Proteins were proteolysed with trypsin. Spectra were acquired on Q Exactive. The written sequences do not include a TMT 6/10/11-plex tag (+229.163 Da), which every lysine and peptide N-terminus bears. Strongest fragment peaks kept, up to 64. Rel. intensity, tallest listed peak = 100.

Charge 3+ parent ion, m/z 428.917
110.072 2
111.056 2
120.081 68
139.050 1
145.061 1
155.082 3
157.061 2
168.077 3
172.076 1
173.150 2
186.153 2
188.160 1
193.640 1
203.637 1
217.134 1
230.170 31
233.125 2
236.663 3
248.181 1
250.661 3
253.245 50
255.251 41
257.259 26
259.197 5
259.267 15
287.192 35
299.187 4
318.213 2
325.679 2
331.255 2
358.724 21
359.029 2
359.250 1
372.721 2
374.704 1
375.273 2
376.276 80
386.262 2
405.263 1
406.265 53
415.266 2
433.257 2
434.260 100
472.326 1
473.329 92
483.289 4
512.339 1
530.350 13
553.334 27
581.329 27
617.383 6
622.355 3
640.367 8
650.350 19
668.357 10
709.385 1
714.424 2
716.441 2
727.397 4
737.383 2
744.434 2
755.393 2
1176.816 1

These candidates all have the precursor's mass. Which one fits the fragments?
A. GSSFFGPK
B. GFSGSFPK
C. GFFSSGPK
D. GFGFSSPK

Final answer: C, GFFSSGPK.

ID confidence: 0.99
Assigned peaks: 120.081 (imm F); 145.061 (internal SG); 155.082 (internal GP); 230.170 (tag ion); 259.197 (a1+); 287.192 (b1+); 359.250 (y1-NH3+); 376.276 (y1+); 406.265 (a2+); 434.260 (b2+); 473.329 (y2+); 512.339 (y3-H2O+); 530.350 (y3+); 553.334 (a3+); 581.329 (b3+); 617.383 (y4+); 640.367 (a4+); 650.350 (b4-H2O+); 668.357 (b4+); 727.397 (a5+); 737.383 (b5-H2O+); 755.393 (b5+)